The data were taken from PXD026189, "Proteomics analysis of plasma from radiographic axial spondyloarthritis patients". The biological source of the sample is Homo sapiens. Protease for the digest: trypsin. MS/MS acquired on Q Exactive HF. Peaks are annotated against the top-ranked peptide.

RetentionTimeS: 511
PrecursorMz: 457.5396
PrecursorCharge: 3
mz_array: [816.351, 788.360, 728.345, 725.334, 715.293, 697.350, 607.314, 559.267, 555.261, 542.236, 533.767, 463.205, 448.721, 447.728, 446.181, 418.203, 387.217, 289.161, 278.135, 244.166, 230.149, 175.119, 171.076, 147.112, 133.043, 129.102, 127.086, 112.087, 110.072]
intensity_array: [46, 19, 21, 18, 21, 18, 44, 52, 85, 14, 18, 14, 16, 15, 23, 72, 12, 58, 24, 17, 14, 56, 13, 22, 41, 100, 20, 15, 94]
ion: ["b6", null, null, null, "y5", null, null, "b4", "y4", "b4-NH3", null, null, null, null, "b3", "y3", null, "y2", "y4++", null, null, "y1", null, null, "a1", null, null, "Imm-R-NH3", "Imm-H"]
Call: C(cam)ERLPC(cam)HENR - 0.99
Molecular formula: C53H87N21O18S2
Calculated mass: 1369.5979 Da
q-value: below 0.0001
Source protein: Isoform C of Fibulin-1 (FBLN1, P23142-4)
Protein's organism: Homo sapiens